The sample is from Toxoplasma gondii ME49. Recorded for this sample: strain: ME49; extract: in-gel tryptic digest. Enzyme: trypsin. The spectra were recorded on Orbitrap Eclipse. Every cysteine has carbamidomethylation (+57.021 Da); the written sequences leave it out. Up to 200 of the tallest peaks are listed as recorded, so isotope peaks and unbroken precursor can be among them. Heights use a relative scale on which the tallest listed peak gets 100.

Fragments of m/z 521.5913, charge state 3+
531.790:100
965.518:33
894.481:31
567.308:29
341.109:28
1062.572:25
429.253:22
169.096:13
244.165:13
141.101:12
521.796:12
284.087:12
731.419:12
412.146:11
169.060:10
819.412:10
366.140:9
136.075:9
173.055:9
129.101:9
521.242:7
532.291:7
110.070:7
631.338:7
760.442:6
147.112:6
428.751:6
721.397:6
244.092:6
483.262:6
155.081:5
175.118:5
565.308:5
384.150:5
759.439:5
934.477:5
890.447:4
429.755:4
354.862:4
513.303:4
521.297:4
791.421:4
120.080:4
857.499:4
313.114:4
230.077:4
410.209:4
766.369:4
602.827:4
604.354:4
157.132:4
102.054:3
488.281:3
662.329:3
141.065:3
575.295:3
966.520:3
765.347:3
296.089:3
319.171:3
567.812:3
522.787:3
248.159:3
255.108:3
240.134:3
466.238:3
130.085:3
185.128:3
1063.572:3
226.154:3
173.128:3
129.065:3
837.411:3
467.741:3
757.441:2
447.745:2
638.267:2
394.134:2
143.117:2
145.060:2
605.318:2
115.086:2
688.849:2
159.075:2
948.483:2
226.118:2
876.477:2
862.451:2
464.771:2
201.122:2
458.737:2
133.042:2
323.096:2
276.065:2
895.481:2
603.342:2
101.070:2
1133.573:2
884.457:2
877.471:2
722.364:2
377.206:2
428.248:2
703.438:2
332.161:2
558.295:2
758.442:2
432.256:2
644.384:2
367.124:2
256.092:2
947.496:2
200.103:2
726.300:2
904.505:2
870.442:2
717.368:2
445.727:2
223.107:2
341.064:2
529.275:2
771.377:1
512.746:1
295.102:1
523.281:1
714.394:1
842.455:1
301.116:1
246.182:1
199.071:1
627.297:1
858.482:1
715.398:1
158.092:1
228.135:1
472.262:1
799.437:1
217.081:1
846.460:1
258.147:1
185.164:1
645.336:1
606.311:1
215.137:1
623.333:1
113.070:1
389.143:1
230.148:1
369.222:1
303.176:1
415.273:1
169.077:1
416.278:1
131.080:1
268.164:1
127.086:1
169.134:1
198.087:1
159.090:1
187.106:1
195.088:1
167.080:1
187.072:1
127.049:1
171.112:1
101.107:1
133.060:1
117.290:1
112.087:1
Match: EGDGAAPAYSRPFPK (confidence 99%)
PTMs: none
From protein: Uncharacterized protein (TGME49_235420, S8GE84)
Position in protein: 2696-2710
Protein's organism: Toxoplasma gondii
Neutral mass: 1561.752 Da
Order not fixed by the main ion series: P12-F13
Marked peaks: 531.79 = y9++, 965.52 = y8, 894.48 = y7, 567.31 = y10++, 341.11 = b4-H2O, 1062.57 = y9, 169.10 = internal-AP, 244.17 = y2, 141.10 = internal-AP-CO, 284.09 = b3-H2O, 731.42 = y6, 412.15 = b5-H2O, 169.06 = b2-H2O, 136.08 = Y immonium, 173.06 = internal-GD, 129.10 = y1-H2O, 532.29 = y9++ isotope, 631.34 = y12++, 147.11 = y1, 244.09 = internal-DGA, 483.26 = y8++, 120.08 = F immonium, 230.08 = internal-GDG, 602.83 = y11++, 102.05 = a1, 488.28 = y4, 575.30 = internal-PAYSR, 966.52 = y8 isotope, 567.81 = y10++ isotope, 240.13 = internal-AAP, 130.09 = y1-NH3, 1063.57 = y9 isotope, 226.15 = y2-H2O, 129.07 = internal-GA, 447.75 = y7++, 145.06 = internal-GD-CO, 688.85 = y13++, 159.08 = a2, 948.48 = y8-NH3, 876.48 = y7-H2O, 895.48 = y7 isotope, 101.07 = internal-GA-CO, 332.16 = internal-PAY, 644.38 = y5, 200.10 = internal-GAA, 717.37 = y14++, 523.28 = y9-NH3++, 714.39 = y6-NH3, 301.12 = internal-GDGA, 187.07 = b2, 101.11 = K immonium, 112.09 = R-NH3 immonium